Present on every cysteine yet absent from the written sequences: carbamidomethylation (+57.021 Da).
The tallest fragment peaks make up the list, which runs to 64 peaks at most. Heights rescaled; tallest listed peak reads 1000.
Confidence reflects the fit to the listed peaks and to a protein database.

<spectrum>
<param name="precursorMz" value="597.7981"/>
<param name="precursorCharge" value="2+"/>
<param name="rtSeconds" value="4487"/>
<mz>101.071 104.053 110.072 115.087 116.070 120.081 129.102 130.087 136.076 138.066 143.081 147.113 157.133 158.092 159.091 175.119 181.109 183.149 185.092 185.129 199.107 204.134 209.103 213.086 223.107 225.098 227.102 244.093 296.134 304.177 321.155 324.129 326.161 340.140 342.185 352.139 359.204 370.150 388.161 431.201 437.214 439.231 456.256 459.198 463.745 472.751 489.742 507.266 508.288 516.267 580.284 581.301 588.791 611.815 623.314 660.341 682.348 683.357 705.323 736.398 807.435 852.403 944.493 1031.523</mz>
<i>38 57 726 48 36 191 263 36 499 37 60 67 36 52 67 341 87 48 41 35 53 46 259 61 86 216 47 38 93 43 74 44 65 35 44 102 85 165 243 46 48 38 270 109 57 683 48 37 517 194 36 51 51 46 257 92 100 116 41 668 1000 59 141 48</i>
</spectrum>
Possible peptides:
1) YSHALDGLYR (99%)
Formula: C54H79N15O16 | Monoisotopic mass: 1193.5829 Da | Precursor error: -1.1 ppm | From protein: Mitochondrial dicarboxylate carrier (Slc25a10, Q9QZD8) | Residues: 140-149 | Taxon: Mus musculus | Neutral mass: 1193.582 Da | Peptide ends: one end was not made by the enzyme | Residues whose order the peaks leave open: G7-Y9
Peak identities:
- 110.07: imm. H
- 136.08: imm. Y
- 157.13: int. AL-CO
- 158.09: y1-NH3
- 175.12: y1
- 181.11: int. HA-CO
- 185.13: int. AL
- 209.10: int. HA
- 223.11: a2
- 225.10: int. SH
- 296.13: int. SHA
- 321.16: y2-NH3
- 370.15: b3-H2O
- 388.16: b3
- 431.20: a4
- 437.21: int. HALD
- 459.20: b4
- 463.75: y8-H2O²⁺
- 472.75: y8²⁺
- 507.27: y9-H2O²⁺
- 508.29: y4
- 516.27: y9²⁺
- 588.79: p-H2O²⁺
- 623.31: y5
- 736.40: y6
- 807.44: y7
- 944.49: y8
- 1031.52: y9

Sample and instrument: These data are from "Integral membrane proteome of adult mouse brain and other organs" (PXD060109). The sample material stems from Mus musculus. Conditions of this sample: genotype: wild type; material: kidney; extract: integral membrane fraction (carbonate-extracted); time: adult. Digest: trypsin.